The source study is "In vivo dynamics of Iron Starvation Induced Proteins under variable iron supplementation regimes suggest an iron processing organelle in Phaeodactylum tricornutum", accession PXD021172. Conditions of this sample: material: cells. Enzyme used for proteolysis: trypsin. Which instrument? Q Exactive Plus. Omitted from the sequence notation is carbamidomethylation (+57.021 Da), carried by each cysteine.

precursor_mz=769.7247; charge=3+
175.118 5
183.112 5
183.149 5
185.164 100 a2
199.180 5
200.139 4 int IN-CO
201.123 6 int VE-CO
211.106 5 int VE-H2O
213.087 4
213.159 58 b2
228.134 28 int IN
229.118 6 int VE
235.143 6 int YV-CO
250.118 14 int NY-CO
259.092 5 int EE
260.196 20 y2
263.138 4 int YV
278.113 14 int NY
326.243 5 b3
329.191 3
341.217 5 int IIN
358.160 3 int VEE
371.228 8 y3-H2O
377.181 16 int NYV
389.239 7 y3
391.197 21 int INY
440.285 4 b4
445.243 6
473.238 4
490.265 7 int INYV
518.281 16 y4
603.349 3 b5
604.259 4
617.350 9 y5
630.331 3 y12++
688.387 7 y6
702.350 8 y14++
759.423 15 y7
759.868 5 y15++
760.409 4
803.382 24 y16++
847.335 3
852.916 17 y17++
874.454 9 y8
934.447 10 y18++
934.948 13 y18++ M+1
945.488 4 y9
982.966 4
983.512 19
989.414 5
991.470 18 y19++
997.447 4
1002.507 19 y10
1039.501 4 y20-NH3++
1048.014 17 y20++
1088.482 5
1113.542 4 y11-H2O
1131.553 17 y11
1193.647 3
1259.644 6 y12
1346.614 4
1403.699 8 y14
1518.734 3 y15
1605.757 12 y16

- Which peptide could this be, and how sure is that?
  VIINYVSDGSKEGADAAVEEIK, good, 90%